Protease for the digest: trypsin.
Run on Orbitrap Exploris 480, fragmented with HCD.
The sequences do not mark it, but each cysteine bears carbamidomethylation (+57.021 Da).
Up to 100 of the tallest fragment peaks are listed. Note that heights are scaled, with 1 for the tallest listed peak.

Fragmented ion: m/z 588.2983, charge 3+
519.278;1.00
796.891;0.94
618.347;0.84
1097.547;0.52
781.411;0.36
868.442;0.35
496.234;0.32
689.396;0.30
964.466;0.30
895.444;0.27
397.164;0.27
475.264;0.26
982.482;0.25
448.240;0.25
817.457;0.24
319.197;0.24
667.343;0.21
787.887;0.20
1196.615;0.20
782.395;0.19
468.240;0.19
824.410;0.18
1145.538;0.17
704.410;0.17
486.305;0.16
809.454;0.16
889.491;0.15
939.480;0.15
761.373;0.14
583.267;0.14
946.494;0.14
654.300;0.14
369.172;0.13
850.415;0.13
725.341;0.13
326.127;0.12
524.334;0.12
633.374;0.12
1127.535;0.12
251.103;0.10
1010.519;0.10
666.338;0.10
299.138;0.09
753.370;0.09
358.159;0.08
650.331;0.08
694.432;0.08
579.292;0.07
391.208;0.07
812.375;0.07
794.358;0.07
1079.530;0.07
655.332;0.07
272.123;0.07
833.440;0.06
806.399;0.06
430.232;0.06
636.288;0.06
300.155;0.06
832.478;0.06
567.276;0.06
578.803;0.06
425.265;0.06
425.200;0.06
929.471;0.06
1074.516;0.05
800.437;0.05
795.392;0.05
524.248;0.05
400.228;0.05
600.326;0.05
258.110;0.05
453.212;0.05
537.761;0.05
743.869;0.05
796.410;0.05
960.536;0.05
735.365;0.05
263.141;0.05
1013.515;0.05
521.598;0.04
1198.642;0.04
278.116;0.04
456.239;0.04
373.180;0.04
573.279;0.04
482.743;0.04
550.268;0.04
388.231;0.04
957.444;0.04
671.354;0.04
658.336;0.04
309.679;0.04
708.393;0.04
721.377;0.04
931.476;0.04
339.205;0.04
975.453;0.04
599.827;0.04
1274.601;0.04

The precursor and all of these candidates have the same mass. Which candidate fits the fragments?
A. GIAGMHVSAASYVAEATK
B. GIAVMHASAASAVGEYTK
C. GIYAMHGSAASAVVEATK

Choice A, GIAGMHVSAASYVAEATK. Matched b and y ions: 24 for A, 2 for B and 4 for C.

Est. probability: 0.99
Fragment ions: 251.103 internal SY, 263.141 internal YV, 272.123 internal AEA, 300.155 internal VAE, 309.679 y6^2, 319.197 y3, 326.127 internal GMH, 391.208 y7^2, 397.164 internal AGMH, 425.200 internal GMHV, 430.232 y4-18, 448.240 y4, 482.743 b11-18^2, 519.278 y5, 567.276 b6, 573.279 b12^2, 618.347 y6, 658.336 b14^2, 666.338 b7, 667.343 y13^2, 735.365 b8-18, 753.370 b8, 761.373 y15^2, 781.411 y7, 787.887 y16-18^2, 796.410 a9, 796.891 y16^2, 806.399 b9-18, 824.410 b9, 868.442 y8, 895.444 b10, 939.480 y9, 964.466 b11-18, 982.482 b11, 1010.519 y10, 1079.530 y11-18, 1097.547 y11, 1127.535 b12-18, 1145.538 b12, 1196.615 y12